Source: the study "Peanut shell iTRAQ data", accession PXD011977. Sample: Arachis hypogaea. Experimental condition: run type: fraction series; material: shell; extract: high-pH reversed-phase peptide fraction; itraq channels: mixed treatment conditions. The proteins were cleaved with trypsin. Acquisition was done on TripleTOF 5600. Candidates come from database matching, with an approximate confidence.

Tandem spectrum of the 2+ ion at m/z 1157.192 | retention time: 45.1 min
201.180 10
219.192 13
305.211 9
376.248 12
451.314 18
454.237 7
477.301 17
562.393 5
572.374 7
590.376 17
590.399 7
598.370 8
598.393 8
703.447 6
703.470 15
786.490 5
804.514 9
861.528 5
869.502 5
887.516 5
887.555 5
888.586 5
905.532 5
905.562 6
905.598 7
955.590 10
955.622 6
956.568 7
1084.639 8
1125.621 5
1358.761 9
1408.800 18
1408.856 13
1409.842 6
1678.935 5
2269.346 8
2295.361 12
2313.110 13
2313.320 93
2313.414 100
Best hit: [iTRAQ8plex]-ATIITTPINEPFIFK[iTRAQ8plex] [firm, 99%]
Mods: an iTRAQ 8-plex tag on the N-terminus and an iTRAQ 8-plex tag on K15 | Elemental formula: C96[13C]14H177N23[15N]2O28 | Theoretical neutral mass: 2312.3605 Da | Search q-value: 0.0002 | Source protein: Glycosyltransferase (Ahy_A02g006893, A0A445EBP1) | Protein positions: 38-52 | Neutral mass: 2312.369 Da
Fragment matches: 305.211 (whole tag) | 376.248 (b1+) | 451.314 (y1+) | 477.301 (b2+) | 562.393 (a3+) | 572.374 (b3-H2O+) | 590.376 (b3+) | 598.393 (y2+) | 703.470 (b4+) | 786.490 (b5-H2O+) | 804.514 (b5+) | 887.555 (b6-H2O+) | 905.562 (b6+) | 955.590 (y5+) | 1084.639 (y6+) | 1358.761 (b10+) | 1408.800 (y9+)